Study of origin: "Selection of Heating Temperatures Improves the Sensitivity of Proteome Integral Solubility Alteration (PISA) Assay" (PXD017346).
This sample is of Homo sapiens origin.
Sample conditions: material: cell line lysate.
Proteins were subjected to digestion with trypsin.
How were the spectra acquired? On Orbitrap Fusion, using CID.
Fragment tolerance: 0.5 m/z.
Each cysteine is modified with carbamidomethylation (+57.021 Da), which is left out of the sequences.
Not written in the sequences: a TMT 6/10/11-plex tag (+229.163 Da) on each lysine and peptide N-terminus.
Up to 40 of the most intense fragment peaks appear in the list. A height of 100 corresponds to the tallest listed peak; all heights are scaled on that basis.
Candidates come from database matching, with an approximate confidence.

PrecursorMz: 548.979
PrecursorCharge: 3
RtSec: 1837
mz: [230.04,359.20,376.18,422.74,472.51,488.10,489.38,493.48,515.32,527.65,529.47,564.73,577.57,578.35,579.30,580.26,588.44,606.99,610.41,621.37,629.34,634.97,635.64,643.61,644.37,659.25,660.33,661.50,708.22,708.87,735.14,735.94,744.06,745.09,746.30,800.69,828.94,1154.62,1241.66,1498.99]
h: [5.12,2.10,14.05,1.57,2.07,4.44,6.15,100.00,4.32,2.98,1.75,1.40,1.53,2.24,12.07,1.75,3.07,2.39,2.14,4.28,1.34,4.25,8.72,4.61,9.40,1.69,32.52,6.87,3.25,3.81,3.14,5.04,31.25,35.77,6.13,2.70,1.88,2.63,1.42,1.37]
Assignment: not identified
Measured neutral mass: 1643.915 Da